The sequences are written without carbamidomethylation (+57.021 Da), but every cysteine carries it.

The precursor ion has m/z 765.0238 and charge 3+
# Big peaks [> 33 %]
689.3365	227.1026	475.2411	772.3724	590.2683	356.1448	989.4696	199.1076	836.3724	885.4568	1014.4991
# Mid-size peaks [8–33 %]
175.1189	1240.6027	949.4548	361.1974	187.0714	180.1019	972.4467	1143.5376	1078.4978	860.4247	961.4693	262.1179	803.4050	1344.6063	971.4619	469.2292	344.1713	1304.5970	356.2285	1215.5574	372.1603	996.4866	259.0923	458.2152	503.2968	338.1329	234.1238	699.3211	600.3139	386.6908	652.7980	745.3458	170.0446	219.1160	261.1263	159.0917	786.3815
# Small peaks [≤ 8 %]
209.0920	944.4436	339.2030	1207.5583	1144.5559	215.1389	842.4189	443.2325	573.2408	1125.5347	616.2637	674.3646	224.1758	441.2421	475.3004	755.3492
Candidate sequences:
1) KLNFNGEGEPEELM[+15.9949]VDNWR (0.99)
Molecular formula: C99H149N27O34S | Precursor mass error: +0.6 ppm | Cleavages seen: 14 of 18 | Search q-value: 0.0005 | Protein: Carbonic anhydrase 2 (CA2, P00918) | Organism: Homo sapiens | Precursor neutral mass: 2292.050 Da | Order taken from the database: K1-N3, N5-G6, P10-E11
Fragment assignments: {"y1": 175.1189, "y2": 361.1974, "y3": 475.2411, "y4": 590.2683, "y5": 689.3365, "y6": 836.3724, "y7": 949.4548, "y8": 1078.4978, "y10": 1304.5970, "y10²⁺": 652.7980, "b3": 356.2285, "b4": 503.2968, "b6": 674.3646, "b7": 803.4050, "b8": 860.4247, "b9": 989.4696, "b11": 1215.5574, "b12": 1344.6063, "y2-NH3": 344.1713, "y3-NH3": 458.2152, "y4-NH3": 573.2408, "y6-CH4SO": 772.3724, "y7-CH4SO": 885.4568, "y8-CH4SO": 1014.4991, "y9-CH4SO": 1143.5376, "y10-CH4SO": 1240.6027, "b2-H2O": 224.1758, "b3-NH3": 339.2030, "b5-NH3": 600.3139, "b7-NH3": 786.3815, "b8-H2O": 842.4189, "b9-H2O": 971.4619, "b9-NH3": 972.4467, "a4": 475.3004, "a9": 961.4693, "int(GE)": 187.0714, "int(EP-CO)": 199.1076, "int(EP-H2O)": 209.0920, "int(EP)": 227.1026, "int(NF-CO)": 234.1238, "int(EE)": 259.0923, "int(LM[+15.9949])": 261.1263, "int(NF)": 262.1179, "int(EPE-H2O)": 338.1329, "int(EPE)": 356.1448, "int(PEEL)": 469.2292, "int(PEELM[+15.9949])": 616.2637, "Imm-W": 159.0917}

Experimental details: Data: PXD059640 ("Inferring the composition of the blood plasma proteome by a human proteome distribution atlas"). The sample comes from Homo sapiens. Enzyme used for proteolysis: trypsin. The instrument in this experiment was Q Exactive; ions were fragmented by HCD.